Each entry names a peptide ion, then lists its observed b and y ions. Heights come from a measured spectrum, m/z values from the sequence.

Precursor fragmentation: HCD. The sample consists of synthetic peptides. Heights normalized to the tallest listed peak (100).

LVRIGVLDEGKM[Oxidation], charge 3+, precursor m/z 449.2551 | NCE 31
166.053 24 y1
213.160 4 b2
270.187 5 b5^2+
294.148 8 y2
319.721 2 b6^2+
351.170 29 y3
354.665 5 y6^2+
369.261 6 b3
480.212 22 y4
539.366 40 b5
567.303 10 y10^2+
595.239 53 y5
616.837 11 y11^2+
638.435 100 b6
708.323 14 y6
751.519 8 b7
866.546 4 b8

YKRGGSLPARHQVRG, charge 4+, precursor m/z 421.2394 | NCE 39
232.140 4 y2
281.658 3 b5^2+
292.166 2 b2
298.667 6 y5^2+
307.511 8 y8^3+
331.209 8 y3
345.205 3 y9^3+
376.717 4 y6^2+
412.236 18 y7^2+
451.250 3 b12^3+
459.267 13 y4
460.762 100 y8^2+
464.264 11 y13^3+
506.962 31 y14^3+
517.304 3 y9^2+
562.310 6 b5
589.331 4 y11^2+
596.326 24 y5
617.842 9 y12^2+
649.342 8 b6

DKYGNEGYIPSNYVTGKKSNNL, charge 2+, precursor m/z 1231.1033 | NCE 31
244.129 13 b2
246.145 1 y2
407.193 13 b3
447.220 1 y4
464.214 5 b4
575.315 43 y5
578.257 11 b5
703.410 9 y6
707.299 24 b6
711.373 5 y13^2+
751.333 1 b13^2+
760.431 32 y7
764.321 7 b7
767.915 2 y14^2+
861.479 43 y8
927.384 37 b8
960.547 16 y9
999.500 6 y18^2+
1007.997 18 b18^2+
1028.011 15 y19^2+
1040.468 100 b9
1051.513 8 b19^2+
1108.535 16 b20^2+
1109.542 21 y20^2+
1123.611 9 y10
1137.521 2 b10
1165.556 23 b21^2+
1173.590 31 y21^2+
1237.654 4 y11
1324.686 3 y12
1338.596 2 b12
1421.738 42 y13

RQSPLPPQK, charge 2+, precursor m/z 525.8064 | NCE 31
147.113 11 y1
291.672 3 b5^2+
340.198 12 b6^2+
372.224 11 y3
388.724 2 b7^2+
469.277 47 y4
582.336 100 b5
679.389 11 b6
904.500 18 b8

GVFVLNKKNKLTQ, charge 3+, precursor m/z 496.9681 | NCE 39
147.076 100 y1
157.097 60 b2
248.124 82 y2
304.166 33 b3
430.272 15 y7^2+
487.293 33 y8^2+
489.303 16 y4
543.835 43 y9^2+
593.369 37 y10^2+
603.346 29 y5
666.904 27 y11^2+
731.441 45 y6
859.536 24 y7
973.579 18 y8
1086.663 21 y9

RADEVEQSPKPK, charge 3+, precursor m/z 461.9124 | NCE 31
147.113 8 y1
235.160 8 y4^2+
236.611 2 b4^2+
244.166 43 y2
278.676 7 y5^2+
286.145 4 b5^2+
342.706 2 y6^2+
343.172 16 b3
350.667 9 b6^2+
372.261 7 y3
407.227 2 y7^2+
458.212 3 b8^2+
469.313 30 y4
472.215 100 b4
556.345 32 y5
571.283 88 b5
619.312 5 b11^2+
684.404 14 y6
700.326 51 b6
813.446 13 y7
828.385 13 b7
915.417 7 b8

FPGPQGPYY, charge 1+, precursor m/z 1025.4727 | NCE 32
182.081 2 y1
245.128 14 b2
302.150 16 b3
345.145 16 y2
399.203 7 b4
442.197 47 y3
527.261 31 b5
584.283 28 b6
627.277 7 y5
681.336 3 b7
724.330 64 y6
781.352 43 y7
844.399 12 b8
878.404 100 y8

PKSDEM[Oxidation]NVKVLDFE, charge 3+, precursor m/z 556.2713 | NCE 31
148.060 100 y1
157.097 1 b3^2+
226.155 15 b2
295.129 35 y2
313.187 4 b3
409.671 4 b7^2+
428.214 6 b4
459.205 2 b8^2+
523.253 12 b9^2+
557.257 53 b5
572.787 22 b10^2+
629.329 17 b11^2+
686.842 88 b12^2+
750.403 9 y6
760.377 19 b13^2+
818.335 7 b7
917.403 22 b8
1045.498 4 b9

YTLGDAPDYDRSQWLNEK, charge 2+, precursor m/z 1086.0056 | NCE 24
775.865 20 y12^2+
811.384 100 y13^2+
953.950 20 y16^2+
1012.953 20 b17^2+
1338.644 20 y10
1550.723 20 y12

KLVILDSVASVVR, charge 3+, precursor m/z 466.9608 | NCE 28
175.119 4 y1
230.648 2 y4^2+
266.166 7 y5^2+
274.187 10 y2
341.255 4 b3
373.256 13 y3
385.245 5 b7^2+
454.339 13 b4
460.288 54 y4
531.325 100 y5
567.423 7 b5
630.393 6 y6
682.450 14 b6
717.425 4 y7
769.482 39 b7
832.452 3 y8
868.550 14 b8
939.587 2 b9

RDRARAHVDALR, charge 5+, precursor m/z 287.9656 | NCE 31
175.119 100 y1
214.622 8 b3^2+
219.130 12 b5^3+
250.140 3 b4^2+
272.135 15 b2
288.203 82 y2
288.495 76 b7^3+
321.518 6 b8^3+
328.191 8 b5^2+
355.701 13 y6^2+
359.240 37 y3
359.860 37 b9^3+
363.710 41 b6^2+
432.239 23 b7^2+
474.267 24 y4

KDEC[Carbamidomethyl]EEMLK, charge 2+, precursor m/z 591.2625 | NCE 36
147.113 100 y1
244.129 22 b2
260.197 54 y2
373.172 11 b3
391.237 40 y3
396.147 2 b6^2+
520.280 25 y4
533.202 9 b4
649.323 15 y5
662.245 25 b5
791.288 68 b6
809.353 28 y6
922.328 54 b7
938.396 38 y7
1035.412 12 b8
1053.423 85 y8